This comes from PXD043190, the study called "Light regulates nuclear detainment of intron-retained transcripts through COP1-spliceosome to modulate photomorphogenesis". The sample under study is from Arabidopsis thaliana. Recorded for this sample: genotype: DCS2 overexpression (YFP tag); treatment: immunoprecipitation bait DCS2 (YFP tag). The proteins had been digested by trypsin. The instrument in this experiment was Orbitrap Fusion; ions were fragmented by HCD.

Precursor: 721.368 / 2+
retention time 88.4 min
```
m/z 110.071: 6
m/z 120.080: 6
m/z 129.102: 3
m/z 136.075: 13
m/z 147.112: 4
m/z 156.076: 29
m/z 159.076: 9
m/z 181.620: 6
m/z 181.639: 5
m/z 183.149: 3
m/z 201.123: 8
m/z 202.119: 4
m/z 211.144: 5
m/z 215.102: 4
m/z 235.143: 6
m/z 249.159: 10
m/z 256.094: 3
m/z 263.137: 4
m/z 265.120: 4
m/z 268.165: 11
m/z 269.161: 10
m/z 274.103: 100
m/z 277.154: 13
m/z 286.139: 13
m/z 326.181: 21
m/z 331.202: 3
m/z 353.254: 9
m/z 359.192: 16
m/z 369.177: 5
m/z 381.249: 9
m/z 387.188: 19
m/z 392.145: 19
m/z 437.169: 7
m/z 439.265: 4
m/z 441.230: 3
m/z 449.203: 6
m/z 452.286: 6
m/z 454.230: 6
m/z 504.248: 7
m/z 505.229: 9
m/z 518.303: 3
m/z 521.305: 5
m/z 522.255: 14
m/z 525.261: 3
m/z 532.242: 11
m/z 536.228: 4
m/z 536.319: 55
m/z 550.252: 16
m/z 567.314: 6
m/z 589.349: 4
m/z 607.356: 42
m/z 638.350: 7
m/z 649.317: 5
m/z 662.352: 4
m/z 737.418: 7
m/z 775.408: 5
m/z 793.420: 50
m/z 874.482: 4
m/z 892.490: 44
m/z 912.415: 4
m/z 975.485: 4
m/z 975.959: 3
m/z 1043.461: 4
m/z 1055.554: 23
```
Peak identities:
mz,ion
156.076,y1
269.161,y2
326.181,y3
439.265,y4
536.319,y5
607.356,y6
793.420,y8
892.490,y9
1055.554,y10
159.076,b2
274.103,b3
387.188,b4
550.252,b5
649.317,b6
775.408,y8-H2O
874.482,y9-H2O
256.094,b3-H2O
369.177,b4-H2O
532.242,b5-H2O
359.192,a4
522.255,a5
183.149,PL-CO internal
211.144,PL internal
235.143,YV-CO internal
249.159,LY-CO internal
263.137,YV internal
268.165,PLG internal
277.154,LY internal
286.139,GDL internal
381.249,PLGL internal
449.203,GDLY internal
110.071,Imm-H
136.075,Imm-Y
Candidate sequences: {"TGDLYVADAPLGLH": "secure"}
PTMs: none; Monoisotopic mass: 1440.7249 Da; Matched intensity: 77%; Observed mass: 1440.721 Da; Specificity: one end was not made by the enzyme; Residues the ladder does not order: T1-G2, A7-D8